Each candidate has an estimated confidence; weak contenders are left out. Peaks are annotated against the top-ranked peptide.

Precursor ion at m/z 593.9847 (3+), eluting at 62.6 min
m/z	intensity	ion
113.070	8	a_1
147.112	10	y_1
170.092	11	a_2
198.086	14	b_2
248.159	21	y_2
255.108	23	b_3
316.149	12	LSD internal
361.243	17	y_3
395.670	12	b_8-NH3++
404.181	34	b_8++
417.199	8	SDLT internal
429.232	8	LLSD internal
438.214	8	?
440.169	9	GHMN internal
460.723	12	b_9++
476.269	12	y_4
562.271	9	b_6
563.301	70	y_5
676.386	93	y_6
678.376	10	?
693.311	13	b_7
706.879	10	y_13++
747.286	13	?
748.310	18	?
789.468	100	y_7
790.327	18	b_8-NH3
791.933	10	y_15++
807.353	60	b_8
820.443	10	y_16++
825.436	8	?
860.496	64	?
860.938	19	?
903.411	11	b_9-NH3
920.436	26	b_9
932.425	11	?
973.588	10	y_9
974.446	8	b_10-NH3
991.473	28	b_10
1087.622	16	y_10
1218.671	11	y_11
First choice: [+26.0157]-NGGLGHMNIALLSDLTK [0.65]; else other [0.35]

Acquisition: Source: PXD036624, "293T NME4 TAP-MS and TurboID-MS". Biological source: Homo sapiens. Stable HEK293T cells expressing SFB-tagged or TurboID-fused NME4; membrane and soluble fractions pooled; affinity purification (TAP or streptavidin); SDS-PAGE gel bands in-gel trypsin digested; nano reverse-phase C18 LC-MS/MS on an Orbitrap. Sample conditions: strain: HEK293T; material: cells; treatment: bait: NME4. Cleavage enzyme: trypsin. The instrument in this experiment was Q Exactive HF; ions were fragmented by HCD.